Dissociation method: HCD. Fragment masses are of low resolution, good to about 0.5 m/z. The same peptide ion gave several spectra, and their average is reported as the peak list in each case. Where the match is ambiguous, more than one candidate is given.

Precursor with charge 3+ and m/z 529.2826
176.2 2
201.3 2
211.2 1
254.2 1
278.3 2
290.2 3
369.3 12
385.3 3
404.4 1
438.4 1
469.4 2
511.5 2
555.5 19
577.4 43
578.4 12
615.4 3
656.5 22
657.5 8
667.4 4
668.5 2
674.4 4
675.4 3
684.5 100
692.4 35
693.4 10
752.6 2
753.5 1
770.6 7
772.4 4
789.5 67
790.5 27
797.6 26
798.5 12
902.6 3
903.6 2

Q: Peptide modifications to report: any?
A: No, none to report.

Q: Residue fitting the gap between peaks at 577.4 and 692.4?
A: Delta = 115.0; match: aspartate (D) (residue mass 115.0).

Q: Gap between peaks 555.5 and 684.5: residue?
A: Gap of 129.0 observed, consistent with residue mass 129.0 for glutamate (E).

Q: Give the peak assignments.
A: 290.2 [y2 +DR]; 577.4 [y5 +SSL]; 692.4 [y6 +D]; 789.5 [y7 +P]; 902.6 [y8 +L]; 369.3 [b3 +RLV]; 555.5 [b4 +W]; 278.3 [b4(2+)]; 684.5 [b5 +E]; 797.6 [b6 +L]; 385.3 [y3-18]; 674.4 [y6-18]; 772.4 [y7-17]; 667.4 [b5-17]; 656.5 [a5]; 578.4 [y5+i]; 668.5 [b5-17+i]; 693.4 [y6+i]; 790.5 [y7+i]; 798.5 [b6+i]; 903.6 [y8+i]

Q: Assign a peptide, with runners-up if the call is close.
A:
#1 RLVWELPDSSLDR [near certain]

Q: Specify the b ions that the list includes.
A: b3, b4, b5 and b6.

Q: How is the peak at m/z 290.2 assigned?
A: You are looking at y2 at m/z 290.2, which corresponds to the last 2 residues (DR), charge 1+.